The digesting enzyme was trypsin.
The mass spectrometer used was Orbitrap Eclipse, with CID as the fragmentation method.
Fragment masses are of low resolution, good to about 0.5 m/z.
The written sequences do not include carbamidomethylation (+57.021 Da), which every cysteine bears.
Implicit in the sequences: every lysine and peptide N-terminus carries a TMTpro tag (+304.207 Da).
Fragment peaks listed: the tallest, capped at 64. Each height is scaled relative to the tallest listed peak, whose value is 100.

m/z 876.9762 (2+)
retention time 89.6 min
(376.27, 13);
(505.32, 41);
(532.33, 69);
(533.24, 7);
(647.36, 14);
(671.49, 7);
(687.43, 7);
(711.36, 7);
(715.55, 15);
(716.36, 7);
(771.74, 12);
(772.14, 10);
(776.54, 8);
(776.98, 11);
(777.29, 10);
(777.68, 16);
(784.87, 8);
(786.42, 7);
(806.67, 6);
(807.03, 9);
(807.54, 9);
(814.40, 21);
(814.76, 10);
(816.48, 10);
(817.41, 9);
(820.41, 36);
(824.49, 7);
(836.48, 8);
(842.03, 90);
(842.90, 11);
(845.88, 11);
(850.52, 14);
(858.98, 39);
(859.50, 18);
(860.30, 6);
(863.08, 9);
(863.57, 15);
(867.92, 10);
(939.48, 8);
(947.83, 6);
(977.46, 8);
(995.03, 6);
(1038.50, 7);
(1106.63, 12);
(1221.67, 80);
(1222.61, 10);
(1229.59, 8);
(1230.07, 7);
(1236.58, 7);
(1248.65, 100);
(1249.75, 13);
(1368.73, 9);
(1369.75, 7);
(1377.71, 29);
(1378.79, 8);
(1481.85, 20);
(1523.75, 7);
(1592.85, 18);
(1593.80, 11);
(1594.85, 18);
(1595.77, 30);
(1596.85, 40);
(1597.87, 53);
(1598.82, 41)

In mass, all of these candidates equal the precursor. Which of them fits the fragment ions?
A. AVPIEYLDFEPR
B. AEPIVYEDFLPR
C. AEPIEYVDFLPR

AEPIVYEDFLPR, listed as B. The b and y ion matches total 7 for A, 16 for B and 12 for C.

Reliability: 99%
Peak annotations:
* 532.33 = y4
* 647.36 = y5
* 776.54 = y6
* 939.48 = y7
* 1038.50 = y8
* 1248.65 = y10
* 1377.71 = y11
* 376.27 = b1
* 505.32 = b2
* 715.55 = b4
* 814.40 = b5
* 977.46 = b6
* 1106.63 = b7
* 1221.67 = b8
* 1368.73 = b9
* 1481.85 = b10
* 687.43 = a4
* 786.42 = a5
* 867.92 = p-H2O(2+)
* 533.24 = y4 M+1
* 716.36 = b4 M+1
* 1222.61 = b8 M+1
* 1249.75 = y10 M+1
* 1369.75 = b9 M+1
* 1378.79 = y11 M+1